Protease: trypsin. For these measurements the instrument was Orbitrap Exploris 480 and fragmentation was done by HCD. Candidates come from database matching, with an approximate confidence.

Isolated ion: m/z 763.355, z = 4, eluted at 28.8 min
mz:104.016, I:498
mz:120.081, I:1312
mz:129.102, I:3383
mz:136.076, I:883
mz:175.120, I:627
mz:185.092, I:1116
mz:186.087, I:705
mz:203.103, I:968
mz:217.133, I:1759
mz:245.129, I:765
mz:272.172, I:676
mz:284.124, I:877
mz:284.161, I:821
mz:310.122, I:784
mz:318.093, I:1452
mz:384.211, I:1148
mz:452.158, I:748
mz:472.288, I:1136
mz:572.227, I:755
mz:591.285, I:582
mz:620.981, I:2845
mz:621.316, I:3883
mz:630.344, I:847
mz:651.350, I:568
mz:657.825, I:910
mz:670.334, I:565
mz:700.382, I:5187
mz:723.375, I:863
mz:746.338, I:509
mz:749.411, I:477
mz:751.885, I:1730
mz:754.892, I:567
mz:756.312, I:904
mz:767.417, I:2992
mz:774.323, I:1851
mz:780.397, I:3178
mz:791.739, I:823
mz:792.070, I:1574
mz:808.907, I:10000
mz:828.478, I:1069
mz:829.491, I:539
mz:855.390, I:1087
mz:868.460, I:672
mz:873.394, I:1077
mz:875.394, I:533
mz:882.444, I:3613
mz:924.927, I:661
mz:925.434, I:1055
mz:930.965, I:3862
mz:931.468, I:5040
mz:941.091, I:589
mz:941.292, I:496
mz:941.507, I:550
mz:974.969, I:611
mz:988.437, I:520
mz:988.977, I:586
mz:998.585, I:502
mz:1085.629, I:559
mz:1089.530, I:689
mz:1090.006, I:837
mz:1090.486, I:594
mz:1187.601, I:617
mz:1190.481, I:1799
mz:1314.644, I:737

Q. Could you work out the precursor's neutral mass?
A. 3049.391 Da, obtained as 4 × (m/z − 1.00728).

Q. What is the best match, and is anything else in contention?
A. TTVGDGGGEVSDDPFGGGGESSSGLKPMPSIR, 99%

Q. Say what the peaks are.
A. Imm-F at 120.081; y1 at 175.120; b2-H2O at 185.092; b2 at 203.103; internal PF-CO at 217.133; internal PF at 245.129; b3-H2O at 284.161; internal SDD at 318.093; y4 at 472.288; y19+++ at 620.981; y19+++ iso1 at 621.316; y12++ at 630.344; y6 at 700.382; y14++ at 723.375; y15++ at 751.885; b9-H2O at 756.312; b9 at 774.323; y16++ at 780.397; y17++ at 808.907; y7 at 828.478; b10-H2O at 855.390; b10 at 873.394; y18++ at 882.444; y19++ at 930.965; y19++ iso1 at 931.468; y9 at 998.585; b13 at 1190.481

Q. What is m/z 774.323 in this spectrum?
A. m/z 774.323 corresponds to b9, i.e. the first 9 residues (TTVGDGGGE), charge 1+.